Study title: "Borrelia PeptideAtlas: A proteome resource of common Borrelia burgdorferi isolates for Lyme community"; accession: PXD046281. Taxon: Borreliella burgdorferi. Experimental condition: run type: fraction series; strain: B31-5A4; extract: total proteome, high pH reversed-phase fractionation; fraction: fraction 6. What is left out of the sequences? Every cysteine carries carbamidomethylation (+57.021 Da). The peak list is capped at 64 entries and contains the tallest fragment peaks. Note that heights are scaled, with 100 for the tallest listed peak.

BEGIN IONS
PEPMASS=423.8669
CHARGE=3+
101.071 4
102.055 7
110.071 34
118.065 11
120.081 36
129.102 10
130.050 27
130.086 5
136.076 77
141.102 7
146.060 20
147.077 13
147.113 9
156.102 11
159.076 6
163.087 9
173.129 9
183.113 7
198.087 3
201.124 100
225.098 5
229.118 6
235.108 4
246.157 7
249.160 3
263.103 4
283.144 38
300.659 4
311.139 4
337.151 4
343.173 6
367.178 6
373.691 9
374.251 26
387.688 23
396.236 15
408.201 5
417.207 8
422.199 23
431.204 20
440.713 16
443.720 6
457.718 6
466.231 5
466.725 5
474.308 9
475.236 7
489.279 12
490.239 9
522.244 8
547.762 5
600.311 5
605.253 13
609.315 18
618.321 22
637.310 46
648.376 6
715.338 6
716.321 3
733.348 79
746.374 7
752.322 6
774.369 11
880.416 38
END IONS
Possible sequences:
- (ac)-LFSNELN(deam)FDK - very likely, 85%
Error: -10.7 ppm
Annotation:
102.055,immonium E
120.081,immonium F
129.102,y1-H2O
130.086,y1-NH3
147.113,y1
156.102,b1
440.713,y7++
637.310,y5
746.374,b6
880.416,y7